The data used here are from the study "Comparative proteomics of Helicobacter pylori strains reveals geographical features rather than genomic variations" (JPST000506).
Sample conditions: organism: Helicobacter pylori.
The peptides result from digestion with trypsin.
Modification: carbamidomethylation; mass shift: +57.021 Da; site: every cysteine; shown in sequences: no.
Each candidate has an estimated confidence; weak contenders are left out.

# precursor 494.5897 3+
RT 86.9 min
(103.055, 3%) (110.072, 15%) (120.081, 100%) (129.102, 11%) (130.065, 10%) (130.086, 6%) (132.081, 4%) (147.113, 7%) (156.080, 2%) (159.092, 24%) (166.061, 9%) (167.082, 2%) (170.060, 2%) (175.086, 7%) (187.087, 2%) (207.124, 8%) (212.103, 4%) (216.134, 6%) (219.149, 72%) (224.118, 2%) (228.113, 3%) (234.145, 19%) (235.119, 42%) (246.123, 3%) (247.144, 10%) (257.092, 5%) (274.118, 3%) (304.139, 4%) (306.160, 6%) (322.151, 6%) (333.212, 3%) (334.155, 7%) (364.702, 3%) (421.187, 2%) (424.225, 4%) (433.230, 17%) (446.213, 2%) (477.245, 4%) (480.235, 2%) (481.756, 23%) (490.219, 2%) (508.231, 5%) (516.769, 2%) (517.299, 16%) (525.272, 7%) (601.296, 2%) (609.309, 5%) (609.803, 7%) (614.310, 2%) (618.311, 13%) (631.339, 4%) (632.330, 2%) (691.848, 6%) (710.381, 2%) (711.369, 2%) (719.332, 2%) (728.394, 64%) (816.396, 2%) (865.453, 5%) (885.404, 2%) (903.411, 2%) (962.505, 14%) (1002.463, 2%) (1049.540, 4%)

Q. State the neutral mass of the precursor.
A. The neutral mass is 1480.747 Da, from (m/z − 1.00728) × 3.

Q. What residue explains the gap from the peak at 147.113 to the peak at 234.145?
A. Spacing 87.032 -> serine (S), residue mass 87.032.

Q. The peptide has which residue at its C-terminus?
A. Lysine, i.e. K.

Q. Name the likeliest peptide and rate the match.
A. VFWSPHPNPSVSK
Confidence: secure

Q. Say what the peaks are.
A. 147.11 [y1] | 234.15 [y2] | 333.21 [y3] | 517.30 [y5] | 631.34 [y6] | 728.39 [y7] | 364.70 [y7^2] | 865.45 [y8] | 962.51 [y9] | 481.76 [y9^2] | 1049.54 [y10] | 525.27 [y10^2] | 618.31 [y11^2] | 691.85 [y12^2] | 247.14 [b2] | 129.10 [y1-18] | 130.09 [y1-17] | 216.13 [y2-18] | 614.31 [y6-17] | 710.38 [y7-18] | 711.37 [y7-17] | 424.23 [y8-18^2] | 609.31 [y11-18^2] | 609.80 [y11-17^2] | 219.15 [a2] | 207.12 [int PH-28] | 212.10 [int PN] | 235.12 [int PH] | 246.12 [int WS-28] | 274.12 [int WS] | 304.14 [int SPH-18] | 306.16 [int FW-28] | 322.15 [int SPH] | 334.16 [int FW] | 421.19 [int FWS] | 446.21 [int PHPN] | 508.23 [int WSPH] | 110.07 [immonium H] | 120.08 [immonium F] | 159.09 [immonium W]

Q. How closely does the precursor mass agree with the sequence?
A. m/z calculated: 494.5894. Resulting error: +0.7 ppm.

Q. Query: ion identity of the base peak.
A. The signal at m/z 120.081 is annotated immonium F: the immonium ion of phenylalanine.